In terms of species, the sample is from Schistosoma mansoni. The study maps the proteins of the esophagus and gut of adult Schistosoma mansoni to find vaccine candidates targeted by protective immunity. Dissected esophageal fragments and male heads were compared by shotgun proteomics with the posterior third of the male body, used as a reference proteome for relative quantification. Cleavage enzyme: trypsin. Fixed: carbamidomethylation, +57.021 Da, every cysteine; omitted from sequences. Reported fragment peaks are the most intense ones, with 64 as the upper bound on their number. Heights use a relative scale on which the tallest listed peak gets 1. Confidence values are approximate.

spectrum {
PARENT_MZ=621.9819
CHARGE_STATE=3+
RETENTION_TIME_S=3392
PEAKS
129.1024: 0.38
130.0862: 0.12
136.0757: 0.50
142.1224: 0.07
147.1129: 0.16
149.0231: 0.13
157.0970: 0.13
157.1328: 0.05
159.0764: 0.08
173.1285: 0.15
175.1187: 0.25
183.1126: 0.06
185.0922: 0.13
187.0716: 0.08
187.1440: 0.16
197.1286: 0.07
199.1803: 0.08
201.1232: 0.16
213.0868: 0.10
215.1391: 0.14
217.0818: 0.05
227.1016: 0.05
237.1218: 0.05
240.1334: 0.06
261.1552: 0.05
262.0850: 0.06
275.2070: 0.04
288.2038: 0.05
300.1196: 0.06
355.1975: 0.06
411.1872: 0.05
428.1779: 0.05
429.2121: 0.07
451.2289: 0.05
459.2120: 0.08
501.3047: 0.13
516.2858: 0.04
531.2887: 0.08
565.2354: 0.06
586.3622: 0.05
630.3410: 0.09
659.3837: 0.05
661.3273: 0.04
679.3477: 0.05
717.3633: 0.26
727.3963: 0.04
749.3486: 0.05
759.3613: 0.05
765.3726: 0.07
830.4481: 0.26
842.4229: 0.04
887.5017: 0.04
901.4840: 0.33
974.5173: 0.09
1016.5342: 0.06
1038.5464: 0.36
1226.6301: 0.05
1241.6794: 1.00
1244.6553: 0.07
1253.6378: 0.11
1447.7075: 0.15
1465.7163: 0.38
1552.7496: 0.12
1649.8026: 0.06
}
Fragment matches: {"175.1187": "y1", "516.2858": "y4", "717.3633": "y6", "830.4481": "y7", "901.4840": "y8", "1038.5464": "y9", "1253.6378": "y11", "1465.7163": "y13", "1552.7496": "y14", "1649.8026": "y15", "215.1391": "b2", "1447.7075": "y13-H2O", "197.1286": "b2-H2O", "187.1440": "a2", "300.1196": "internal SPD", "428.1779": "internal PDSQ", "429.2121": "internal SNLN", "565.2354": "internal PDSQH"}
Putative IDs:
- LTPSPDSQHALSNLNNR, probability 99%
Formula: C77H126N26O28 | Calculated monoisotopic mass: 1862.9235 Da | Precursor error: +0.2 ppm | Measured neutral mass: 1862.924 Da